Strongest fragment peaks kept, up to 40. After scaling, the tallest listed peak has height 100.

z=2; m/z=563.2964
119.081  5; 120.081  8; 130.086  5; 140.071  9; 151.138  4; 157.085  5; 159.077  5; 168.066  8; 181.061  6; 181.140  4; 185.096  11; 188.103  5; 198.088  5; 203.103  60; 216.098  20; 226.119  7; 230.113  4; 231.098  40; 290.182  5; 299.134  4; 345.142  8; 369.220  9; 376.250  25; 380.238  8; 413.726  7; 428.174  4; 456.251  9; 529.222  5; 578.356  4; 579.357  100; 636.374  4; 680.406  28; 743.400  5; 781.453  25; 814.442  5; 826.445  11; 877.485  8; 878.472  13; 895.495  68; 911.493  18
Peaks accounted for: y1 (181.140); y3 (369.220); y5 (579.357); y5++ (290.182); y6 (680.406); y7 (781.453); y8 (895.495); b2 (231.098); b3 (345.142); y8-H2O (877.485); y8-NH3 (878.472); b4-H2O (428.174); b5-H2O (529.222); a2 (203.103); int NT-CO (188.103); int NT-H2O (198.088); int NT (216.098)
Peptide call: TENTTPITSR[+6.0201]
Reliability: high
Theoretical neutral mass: 1124.5769 Da
Precursor mass error: +1.2 ppm
Matched intensity: 70%
Source protein: Nucleoside diphosphate-linked moiety X motif 6 (NUDT6, P53370)
Position in protein: 257-266
Protein's organism: Homo sapiens
Measured neutral mass: 1124.578 Da
Residues whose order the peaks leave open: T1-E2, P6-I7, T8-S9

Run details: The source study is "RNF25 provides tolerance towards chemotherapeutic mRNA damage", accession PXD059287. Biological source: Homo sapiens. The study asks how cells tolerate RNA damage caused by the chemotherapeutic nucleoside analogue azacytidine, and identifies RNF25 as a resistance factor and GCN1/GCN2 as mediators of the integrated stress response. Triple-SILAC-labelled HAP1 cells of different genotypes (control AAVS, RNF25, GCN1 or GCN2 knockout) were treated with cytidine or azacytidine for 4 hours. Labels were pooled, and ubiquitylome (diGly) and phosphoproteome enrichments were analysed. Sample details: strain: HAP1; material: cells; dose: 5 µM; time: 4 hours; extract: diGly (ubiquitin remnant) peptide enrichment. The enzyme used for digestion was trypsin. Instrument = Q Exactive Plus; fragmentation = HCD.